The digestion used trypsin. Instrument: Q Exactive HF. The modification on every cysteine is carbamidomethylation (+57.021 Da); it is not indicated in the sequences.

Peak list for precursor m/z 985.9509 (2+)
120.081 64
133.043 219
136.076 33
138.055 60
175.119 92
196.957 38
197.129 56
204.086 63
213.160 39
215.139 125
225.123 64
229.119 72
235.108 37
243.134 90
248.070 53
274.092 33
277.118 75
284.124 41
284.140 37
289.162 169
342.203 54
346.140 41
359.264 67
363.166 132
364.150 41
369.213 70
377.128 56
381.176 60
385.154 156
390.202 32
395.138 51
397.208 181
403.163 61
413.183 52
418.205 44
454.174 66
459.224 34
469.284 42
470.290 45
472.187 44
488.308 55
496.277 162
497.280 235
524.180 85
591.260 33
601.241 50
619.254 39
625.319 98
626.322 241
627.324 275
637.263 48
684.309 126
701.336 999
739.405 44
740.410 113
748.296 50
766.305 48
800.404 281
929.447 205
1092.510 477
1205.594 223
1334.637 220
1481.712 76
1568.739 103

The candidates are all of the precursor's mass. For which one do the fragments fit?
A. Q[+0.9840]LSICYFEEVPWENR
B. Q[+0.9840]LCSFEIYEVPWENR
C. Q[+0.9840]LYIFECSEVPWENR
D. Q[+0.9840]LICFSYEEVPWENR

Answer: B
Matched b and y ions by option: 7 for A, 15 for B, 7 for C and 7 for D.

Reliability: firm, 99%
What each peak is:
| m/z | ion |
|---|---|
| 175.119 | y_1 |
| 289.162 | y_2 |
| 418.205 | y_3 |
| 701.336 | y_5 |
| 800.404 | y_6 |
| 929.447 | y_7 |
| 1092.510 | y_8 |
| 1205.594 | y_9 |
| 1334.637 | y_10 |
| 1481.712 | y_11 |
| 1568.739 | y_12 |
| 243.134 | b_2 |
| 403.163 | b_3 |
| 637.263 | b_5 |
| 766.305 | b_6 |
| 684.309 | y_5-17 |
| 225.123 | b_2-18 |
| 385.154 | b_3-18 |
| 472.187 | b_4-18 |
| 619.254 | b_5-18 |
| 748.296 | b_6-18 |
| 215.139 | a_2 |
| 197.129 | int(VP) |
| 229.119 | int(EV) |
| 235.108 | int(SF) |
| 248.070 | int(CS) |
| 277.118 | int(FE) |
| 284.140 | int(PW) |
| 346.140 | int(SFE-18) |
| 364.150 | int(SFE) |
| 377.128 | int(CSF-18) |
| 390.202 | int(FEI) |
| 395.138 | int(CSF) |
| 413.183 | int(PWE) |
| 524.180 | int(CSFE) |
| 120.081 | immonium F |
| 133.043 | immonium C(cam) |
| 136.076 | immonium Y |